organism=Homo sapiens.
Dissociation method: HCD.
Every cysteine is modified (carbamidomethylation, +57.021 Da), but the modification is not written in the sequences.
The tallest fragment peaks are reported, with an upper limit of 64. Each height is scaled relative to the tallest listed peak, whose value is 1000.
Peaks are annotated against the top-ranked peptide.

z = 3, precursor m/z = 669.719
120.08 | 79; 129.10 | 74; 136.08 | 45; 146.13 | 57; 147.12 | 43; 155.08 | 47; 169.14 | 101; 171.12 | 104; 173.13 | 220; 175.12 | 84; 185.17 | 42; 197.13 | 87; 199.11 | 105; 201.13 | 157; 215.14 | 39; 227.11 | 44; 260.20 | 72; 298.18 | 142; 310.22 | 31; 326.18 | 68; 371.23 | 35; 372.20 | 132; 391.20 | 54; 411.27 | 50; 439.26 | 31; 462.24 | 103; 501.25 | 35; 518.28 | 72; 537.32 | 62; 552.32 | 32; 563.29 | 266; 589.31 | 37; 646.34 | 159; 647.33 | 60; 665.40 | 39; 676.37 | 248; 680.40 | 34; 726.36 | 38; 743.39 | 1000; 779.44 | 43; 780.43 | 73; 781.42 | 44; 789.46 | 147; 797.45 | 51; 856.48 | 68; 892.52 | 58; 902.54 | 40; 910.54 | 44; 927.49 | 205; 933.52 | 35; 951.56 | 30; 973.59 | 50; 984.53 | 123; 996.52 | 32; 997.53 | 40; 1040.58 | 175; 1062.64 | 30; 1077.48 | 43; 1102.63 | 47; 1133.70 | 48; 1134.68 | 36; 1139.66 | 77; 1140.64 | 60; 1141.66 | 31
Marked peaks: y(1) = 147.12, y(2) = 260.20, y(5) = 665.40, y(6) = 780.43, y(7) = 927.49, y(8) = 1040.58, y(9) = 1139.66, y(1)-18 = 129.10, y(3)-18 = 371.23, imm(F) = 120.08, imm(Y) = 136.08
Proposed sequence: ILALMKTPVLFDIYEIK (confidence 90%)
Modified residues: none; Monoisotopic mass: 2006.1526 Da; Explained intensity: 16%; Bond coverage: 7 of 16; Protein: Annexin A11 (ANXA11, P50995); Protein positions: 266-282; Organism: Homo sapiens; Precursor neutral mass: 2006.135 Da; Order not fixed by the main ion series: I1-P8, I13-E15